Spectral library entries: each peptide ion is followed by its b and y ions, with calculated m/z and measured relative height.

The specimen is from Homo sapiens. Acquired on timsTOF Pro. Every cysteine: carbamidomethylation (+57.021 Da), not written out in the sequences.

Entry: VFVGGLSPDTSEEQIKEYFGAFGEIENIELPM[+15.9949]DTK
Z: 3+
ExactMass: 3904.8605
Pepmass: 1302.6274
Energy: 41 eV
mass: [573.3395, 607.2756, 660.3715, 720.3597, 849.4022, 962.4863, 973.4989, 990.4835, 1092.5284, 1128.0470, 1189.5735, 1205.5718, 1351.1553, 1593.7614, 1650.3033, 1651.7883]
intensity: [282, 999, 420, 296, 165, 331, 517, 496, 379, 186, 69, 76, 620, 310, 338, 358]
label: ["b6", "y5", "b7", "y6", "y7", "y8", "b10", "b18++", "b20++", "b21++", "b12", "y10", "b25++", "b29++", "b30++", "y14"]

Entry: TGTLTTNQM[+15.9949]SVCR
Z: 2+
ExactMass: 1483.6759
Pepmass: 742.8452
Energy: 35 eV
mass: [260.1241, 335.1496, 373.2082, 434.2180, 474.2558, 521.2501, 575.3035, 668.2855, 689.3464, 796.3440, 817.4050, 910.3870, 964.4404, 1011.4346, 1112.4823, 1225.5664, 1326.6140]
intensity: [802, 790, 94, 356, 303, 999, 115, 446, 262, 590, 209, 520, 225, 847, 847, 233, 53]
label: ["b3", "y2", "b4", "y3", "b5", "y4", "b6", "y5", "b7", "y6", "b8", "y7", "b9", "y8", "y9", "y10", "y11"]

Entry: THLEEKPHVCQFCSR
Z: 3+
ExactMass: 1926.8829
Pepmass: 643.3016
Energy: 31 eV
mass: [239.1139, 352.1979, 422.1816, 481.2405, 486.7485, 536.2827, 547.2369, 569.2501, 595.7633, 610.2831, 616.2980, 659.8108, 680.3273, 697.3086, 724.3321, 738.3781, 788.8534, 845.3954, 857.3393, 956.4077, 972.4897, 1093.4666, 1190.5194, 1318.6144]
intensity: [390, 919, 410, 529, 480, 999, 579, 480, 839, 759, 719, 410, 949, 250, 599, 300, 929, 739, 699, 500, 410, 719, 689, 470]
label: ["b2", "b3", "y3", "b4", "b8++", "b9++", "y8++", "y4", "y9++", "b5", "b10++", "y10++", "b11++", "y5", "y11++", "b6", "y12++", "y13++", "y6", "y7", "b8", "y8", "y9", "y10"]

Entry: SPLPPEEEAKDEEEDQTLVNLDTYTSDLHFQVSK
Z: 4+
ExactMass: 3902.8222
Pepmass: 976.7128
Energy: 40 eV
mass: [234.1448, 298.1761, 333.2133, 373.2032, 395.2289, 461.2718, 581.2986, 597.2878, 608.3402, 621.3243, 661.8091, 713.3541, 726.3304, 745.3992, 770.8676, 790.8517, 827.4096, 848.3652, 858.4832, 884.4310, 933.9653, 962.9183, 973.5101, 990.5073, 1019.4604, 1041.0311, 1060.5422, 1078.5415, 1105.0604, 1126.0161, 1161.5898, 1182.5581, 1422.6509, 1451.6537, 1523.6804, 1580.6963]
intensity: [813, 490, 852, 519, 676, 323, 813, 509, 637, 255, 696, 441, 607, 460, 891, 999, 627, 685, 696, 715, 548, 401, 98, 568, 705, 598, 431, 519, 558, 362, 382, 460, 333, 274, 744, 539]
label: ["y2", "b3", "y3", "y6++", "b4", "y4", "y10++", "b11++", "y5", "b6", "b12++", "y12++", "b13++", "y6", "y13++", "b14++", "y14++", "b15++", "y7", "y15++", "y16++", "b17++", "y8", "y17++", "b18++", "y18++", "y9", "b10", "y19++", "b20++", "y10", "b21++", "b25++", "b13", "b27++", "b14"]

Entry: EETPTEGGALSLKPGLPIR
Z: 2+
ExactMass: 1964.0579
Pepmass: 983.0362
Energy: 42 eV
mass: [385.2558, 498.3398, 558.2406, 652.4141, 780.5090, 801.3261, 872.3632, 893.5931, 980.6251, 985.4473, 1185.5634, 1407.8318]
intensity: [513, 385, 398, 999, 432, 607, 486, 425, 250, 135, 162, 277]
label: ["y3", "y4", "b5", "y6", "y7", "b8", "b9", "y8", "y9", "b10", "b12", "y14"]

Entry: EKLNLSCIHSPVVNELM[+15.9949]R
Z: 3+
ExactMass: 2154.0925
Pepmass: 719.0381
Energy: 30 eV
mass: [258.1448, 371.2289, 485.2718, 487.2604, 530.7764, 548.2844, 564.2810, 591.8004, 598.3559, 599.3058, 655.8479, 678.3239, 685.3879, 689.8610, 735.8632, 739.3952, 777.3923, 779.3793, 796.4167, 835.9213, 845.4186, 860.9380, 892.9427, 917.4800, 949.4847, 958.5026, 973.5135, 1060.5455, 1182.5936, 1197.6045]
intensity: [337, 793, 144, 999, 737, 662, 356, 993, 162, 668, 587, 225, 269, 162, 287, 350, 387, 562, 319, 350, 500, 131, 793, 368, 961, 237, 293, 262, 418, 331]
label: ["b2", "b3", "b4", "y8++", "y9++", "b9++", "y4", "b10++", "b5", "y10++", "y11++", "y5", "b6", "b12++", "y12++", "b13++", "y6", "y13++", "b14++", "y14++", "b7", "b15++", "y15++", "b16++", "y16++", "b8", "y8", "y9", "b10", "y10"]

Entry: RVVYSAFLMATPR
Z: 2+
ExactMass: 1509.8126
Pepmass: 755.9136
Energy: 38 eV
mass: [272.1717, 355.2452, 373.2194, 444.2565, 518.3085, 575.2970, 605.3406, 676.3777, 688.3810, 823.4461, 835.4495, 906.4866, 936.5302, 993.5186, 1067.5707, 1156.5819, 1239.6554, 1255.6504, 1354.7188]
intensity: [924, 999, 575, 724, 387, 312, 575, 300, 537, 562, 912, 312, 662, 687, 250, 799, 125, 724, 350]
label: ["y2", "b3", "y3", "y4", "b4", "y5", "b5", "b6", "y6", "b7", "y7", "y8", "b8", "y9", "b9", "y10", "b11", "y11", "y12"]

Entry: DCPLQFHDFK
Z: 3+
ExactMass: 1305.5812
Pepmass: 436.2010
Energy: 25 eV
mass: [276.0649, 294.1812, 409.2082, 411.2007, 467.7427, 486.2017, 516.2691, 546.2671, 693.3355, 821.3940, 934.4781]
intensity: [337, 298, 221, 818, 999, 571, 623, 960, 623, 843, 818]
label: ["b2", "y2", "y3", "y6++", "y7++", "b4", "y8++", "y4", "y5", "y6", "y7"]

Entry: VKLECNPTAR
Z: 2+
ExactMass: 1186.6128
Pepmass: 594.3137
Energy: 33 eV
mass: [228.1707, 341.2547, 444.2565, 470.2973, 558.2994, 630.3279, 718.3301, 744.3709, 847.3727, 942.4713, 960.4567, 1088.5518]
intensity: [441, 979, 118, 842, 588, 999, 901, 548, 862, 500, 989, 333]
label: ["b2", "b3", "y4", "b4", "y5", "b5", "y6", "b6", "y7", "b8", "y8", "y9"]

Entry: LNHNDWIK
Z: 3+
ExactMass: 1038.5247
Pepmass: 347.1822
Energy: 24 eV
mass: [260.1969, 365.1932, 406.7061, 446.2762, 479.2361, 561.3031, 594.2631, 675.3461, 812.4050]
intensity: [999, 472, 985, 446, 135, 607, 513, 364, 580]
label: ["y2", "b3", "y6++", "y3", "b4", "y4", "b5", "y5", "y6"]

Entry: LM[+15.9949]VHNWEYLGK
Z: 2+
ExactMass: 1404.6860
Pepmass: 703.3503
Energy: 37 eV
mass: [204.1343, 261.1267, 317.2183, 360.1952, 480.2816, 497.2541, 609.3243, 611.2970, 795.4036, 797.3763, 909.4465, 926.4189, 1046.5054, 1089.4822, 1145.5739, 1202.5663]
intensity: [828, 198, 431, 999, 342, 157, 356, 383, 513, 233, 342, 370, 178, 280, 376, 89]
label: ["y2", "b2", "y3", "b3", "y4", "b4", "y5", "b5", "y6", "b6", "y7", "b7", "y8", "b8", "y9", "b9"]

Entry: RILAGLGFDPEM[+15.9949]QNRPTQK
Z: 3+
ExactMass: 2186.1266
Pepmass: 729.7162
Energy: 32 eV
mass: [341.2239, 383.2765, 414.7581, 436.2408, 454.3136, 472.2716, 473.2718, 509.7585, 511.3351, 520.7980, 585.3193, 622.8062, 624.4191, 629.3729, 680.3197, 681.4406, 722.8663, 743.4159, 753.8539, 828.5090, 857.9383, 871.4744, 943.5359, 956.9885, 959.4780, 1016.0200, 1018.5098, 1021.0178, 1147.5525, 1169.6313, 1244.6052, 1316.6667, 1359.6322]
intensity: [149, 290, 96, 144, 245, 195, 234, 218, 232, 123, 136, 999, 208, 155, 130, 346, 210, 234, 269, 208, 237, 146, 764, 61, 152, 85, 120, 152, 160, 53, 61, 77, 77]
label: ["b7++", "b3", "b8++", "y7++", "b4", "b9++", "y4", "y8++", "b5", "b10++", "b11++", "y10++", "b6", "y5", "y11++", "b7", "b13++", "y6", "y12++", "b8", "b15++", "y7", "b9", "b17++", "y17++", "y18++", "y8", "b18++", "y9", "b11", "y10", "b12", "y11"]